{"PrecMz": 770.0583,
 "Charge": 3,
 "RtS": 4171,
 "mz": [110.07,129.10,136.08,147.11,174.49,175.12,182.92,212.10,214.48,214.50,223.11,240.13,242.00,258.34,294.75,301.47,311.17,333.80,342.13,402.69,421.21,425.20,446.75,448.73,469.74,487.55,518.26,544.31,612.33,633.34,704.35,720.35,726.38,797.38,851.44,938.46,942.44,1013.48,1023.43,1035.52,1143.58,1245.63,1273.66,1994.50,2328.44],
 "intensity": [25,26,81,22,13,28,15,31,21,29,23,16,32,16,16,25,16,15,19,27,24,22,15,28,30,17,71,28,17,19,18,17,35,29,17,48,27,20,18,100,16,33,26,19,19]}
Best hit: GQTREPQVYTLPPHAEELSR
Conf.: good
Modifications: none | Molecular formula: C100H158N30O33 | Calculated monoisotopic mass: 2307.1608 Da | Mass error: -3.3 ppm | Bonds covered: 7 of 19 | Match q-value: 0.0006 | Residues the ladder does not order: G1-Q7, Y9-L11, A15-S19
Fragment ions: 110.07 Imm-H, 136.08 Imm-Y, 175.12 y1, 421.21 y7++, 448.73 b8++, 469.74 y8++, 518.26 y9++, 704.35 y6, 797.38 b7, 938.46 y8, 1035.52 y9, 1273.66 b11

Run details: The material is from Sus scrofa domesticus. enzyme=trypsin. Mass spectrometer: Q Exactive HF. Fragmentation method: HCD.